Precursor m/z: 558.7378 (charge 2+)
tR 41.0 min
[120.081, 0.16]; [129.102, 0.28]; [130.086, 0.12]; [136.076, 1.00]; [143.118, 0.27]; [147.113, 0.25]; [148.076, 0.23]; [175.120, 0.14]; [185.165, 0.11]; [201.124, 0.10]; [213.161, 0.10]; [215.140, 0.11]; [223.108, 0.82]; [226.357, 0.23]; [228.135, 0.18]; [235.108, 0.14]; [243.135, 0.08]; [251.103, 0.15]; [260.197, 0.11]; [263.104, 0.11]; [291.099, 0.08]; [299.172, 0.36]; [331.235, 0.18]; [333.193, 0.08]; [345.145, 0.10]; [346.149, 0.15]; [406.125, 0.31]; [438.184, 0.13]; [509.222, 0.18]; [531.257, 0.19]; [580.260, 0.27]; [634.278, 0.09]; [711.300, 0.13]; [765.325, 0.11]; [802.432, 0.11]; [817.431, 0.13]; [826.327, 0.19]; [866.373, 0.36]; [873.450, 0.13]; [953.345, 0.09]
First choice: SYTMDDAWK (0.99)
Error: +1.5 ppm; Species: Homo sapiens; Observed mass: 1115.461 Da; Order not fixed by the main ion series: S1-Y2, D5-A7
Marked peaks: y1-H2O = 129.102 | y1-NH3 = 130.086 | imm Y = 136.076 | y1 = 147.113 | a2 = 223.108 | b2 = 251.103 | y2 = 333.193 | y5 = 634.278 | y6 = 765.325 | y7 = 866.373

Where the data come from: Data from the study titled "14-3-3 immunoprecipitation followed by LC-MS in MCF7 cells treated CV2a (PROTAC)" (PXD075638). This one is from Homo sapiens. Experimental condition: strain: MCF7; material: cells; extract: pan-14-3-3 immunoprecipitation. The proteins had been digested by trypsin. Which instrument and fragmentation? Orbitrap Exploris 480 and HCD.